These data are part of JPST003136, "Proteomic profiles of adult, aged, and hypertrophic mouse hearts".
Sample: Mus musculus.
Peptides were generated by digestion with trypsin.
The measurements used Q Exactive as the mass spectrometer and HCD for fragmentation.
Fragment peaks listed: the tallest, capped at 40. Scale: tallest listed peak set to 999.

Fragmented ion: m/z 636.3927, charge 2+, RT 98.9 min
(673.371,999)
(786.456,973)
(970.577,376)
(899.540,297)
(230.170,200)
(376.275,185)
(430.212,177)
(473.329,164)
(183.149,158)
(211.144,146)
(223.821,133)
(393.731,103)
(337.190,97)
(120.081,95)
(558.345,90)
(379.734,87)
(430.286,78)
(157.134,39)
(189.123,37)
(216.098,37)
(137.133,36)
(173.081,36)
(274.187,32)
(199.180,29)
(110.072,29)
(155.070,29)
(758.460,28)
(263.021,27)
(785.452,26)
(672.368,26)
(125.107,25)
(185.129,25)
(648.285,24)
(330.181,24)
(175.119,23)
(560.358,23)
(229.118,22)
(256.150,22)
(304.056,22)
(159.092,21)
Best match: (tmt)-SLQDIIAILG, probability 0.99
Modified residues: a TMT 6/10/11-plex tag on the N-terminus | Formula: C55[13C]4H103N12[15N]O17 | Precursor mass error: +0.7 ppm | Matched intensity: 63% | Backbone bonds with an ion: 7 of 9 | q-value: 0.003 | Protein match: ATP synthase F(1) complex catalytic subunit beta, mitochondrial (Atp5f1b, P56480) | Residues: 433-442 | Observed mass: 1270.771 Da | Cleavage: one end was not made by the enzyme | Order not fixed by the main ion series: S1-L2, L9-G10
Assignments:
y2	189.12
b2	430.29
b3	558.35
b4	673.37
b5	786.46
b6	899.54
b7	970.58
a5	758.46
internal IA-CO	157.13
internal IA	185.13
internal DI	229.12
cleaved tag	230.17